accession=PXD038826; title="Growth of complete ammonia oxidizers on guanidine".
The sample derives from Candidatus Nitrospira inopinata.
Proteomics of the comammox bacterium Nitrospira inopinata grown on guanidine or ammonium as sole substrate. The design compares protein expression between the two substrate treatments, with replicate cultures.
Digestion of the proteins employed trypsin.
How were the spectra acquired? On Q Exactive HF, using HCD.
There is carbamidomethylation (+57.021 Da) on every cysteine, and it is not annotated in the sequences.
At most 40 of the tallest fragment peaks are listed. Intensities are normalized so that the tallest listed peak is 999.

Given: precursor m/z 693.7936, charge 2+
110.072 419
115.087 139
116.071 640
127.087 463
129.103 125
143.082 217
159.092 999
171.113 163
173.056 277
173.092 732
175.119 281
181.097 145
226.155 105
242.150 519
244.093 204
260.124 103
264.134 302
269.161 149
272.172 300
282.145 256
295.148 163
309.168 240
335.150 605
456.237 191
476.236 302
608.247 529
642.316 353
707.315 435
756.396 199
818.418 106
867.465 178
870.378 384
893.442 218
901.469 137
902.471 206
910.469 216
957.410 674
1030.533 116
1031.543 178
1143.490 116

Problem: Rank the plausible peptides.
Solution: DGAWSYVGTDCR - 99%

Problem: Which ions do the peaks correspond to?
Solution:
immonium W	159.09
b2	173.06
y1	175.12
b3	244.09
y2	335.15
y5	608.25
y6	707.32
y7	870.38
y8	957.41
y9	1143.49

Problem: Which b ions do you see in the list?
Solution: b2 and b3.

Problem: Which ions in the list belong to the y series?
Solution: y1, y2, y5, y6, y7, y8 and y9.